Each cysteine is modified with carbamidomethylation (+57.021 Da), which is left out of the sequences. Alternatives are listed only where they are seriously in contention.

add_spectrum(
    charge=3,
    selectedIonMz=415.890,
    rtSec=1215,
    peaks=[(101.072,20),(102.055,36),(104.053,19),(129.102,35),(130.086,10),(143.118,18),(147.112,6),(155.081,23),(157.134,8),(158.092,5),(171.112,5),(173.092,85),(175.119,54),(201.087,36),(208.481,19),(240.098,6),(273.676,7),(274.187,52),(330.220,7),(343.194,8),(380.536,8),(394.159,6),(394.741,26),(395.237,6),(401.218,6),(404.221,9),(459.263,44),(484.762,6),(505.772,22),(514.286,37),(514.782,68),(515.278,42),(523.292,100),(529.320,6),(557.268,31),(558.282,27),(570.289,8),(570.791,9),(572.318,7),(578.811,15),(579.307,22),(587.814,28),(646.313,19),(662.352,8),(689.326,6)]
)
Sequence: AEQEEISKRR
Assignment confidence: very strong, 99%
PTMs: none
Chemical formula: C50H88N18O19
Theoretical neutral mass: 1244.6473 Da
Cleavages seen: 7 of 9
Ion assignments: 101.072: Imm-Q; 102.055: Imm-E; 158.092: y1-NH3; 173.092: a2; 175.119: y1; 201.087: b2; 273.676: y4^2; 330.220: y5^2; 394.741: y6^2; 459.263: y7^2; 514.286: y8-H2O^2; 514.782: y8-NH3^2; 523.292: y8^2; 529.320: y4-NH3; 578.811: y9-H2O^2; 587.814: y9^2

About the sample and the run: The sample under study is from Burkholderia sp. H5.7(2011). Recorded for this sample: strain: SRS-46; genome: SAMN08567954; material: cells; treatment: untreated (no uranium); dose: 0 µM uranium; time: 1 day; medium: 4 M medium with 0.04% yeast extract. Proteolysis: trypsin. The instrument was Q Exactive.